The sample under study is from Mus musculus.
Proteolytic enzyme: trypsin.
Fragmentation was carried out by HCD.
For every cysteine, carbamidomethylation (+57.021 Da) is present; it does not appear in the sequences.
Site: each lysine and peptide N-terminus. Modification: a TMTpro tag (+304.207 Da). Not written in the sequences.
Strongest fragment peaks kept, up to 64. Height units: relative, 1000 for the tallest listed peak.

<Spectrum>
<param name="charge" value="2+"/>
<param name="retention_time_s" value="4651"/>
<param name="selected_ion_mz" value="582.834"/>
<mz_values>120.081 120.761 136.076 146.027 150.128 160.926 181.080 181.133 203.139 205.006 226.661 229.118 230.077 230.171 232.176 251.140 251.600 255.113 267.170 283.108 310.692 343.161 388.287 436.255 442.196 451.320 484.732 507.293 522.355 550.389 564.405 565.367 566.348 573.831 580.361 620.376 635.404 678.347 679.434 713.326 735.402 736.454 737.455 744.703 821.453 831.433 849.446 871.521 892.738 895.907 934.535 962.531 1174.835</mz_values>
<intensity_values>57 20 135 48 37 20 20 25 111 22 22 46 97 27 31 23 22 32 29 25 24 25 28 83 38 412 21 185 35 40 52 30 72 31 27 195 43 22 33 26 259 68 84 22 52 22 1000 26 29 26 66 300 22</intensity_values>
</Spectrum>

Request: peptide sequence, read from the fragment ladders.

With a charge of 2+, the precursor at m/z 582.834 amounts to 1163.653 Da as a neutral molecule.

b ions, from the N-terminus, starting at a proton (1.007):
b1 436.255: +435.248 = M with the terminal +304.21
b2 507.293: +71.038 = A
b3 620.376: +113.083 = L/I
b4 735.402: +115.026 = D
b5 849.446: +114.044 = N
b6 962.531: +113.085 = L/I
(MH+ - H2O) less the final b ion: 184.12 = a gap (could be A + L/I, in either order)

The steps fix MALDNL[184.12 Da], where a mass stands for residues that they leave open. Read L as L or I.

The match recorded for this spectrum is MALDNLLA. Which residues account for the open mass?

LA weighs 184.121, for the gap of 184.12.
Total: 1163.654 Da calculated, 1163.653 Da from the precursor.

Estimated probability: 0.99
Labelled peaks: 203.139 -> y2, 436.255 -> b1, 507.293 -> b2, 620.376 -> b3, 735.402 -> b4, 849.446 -> b5, 962.531 -> b6, 831.433 -> b5-H2O, 821.453 -> a5, 934.535 -> a6, 573.831 -> p-H2O++, 229.118 -> LD internal, 230.077 -> DN internal, 343.161 -> LDN internal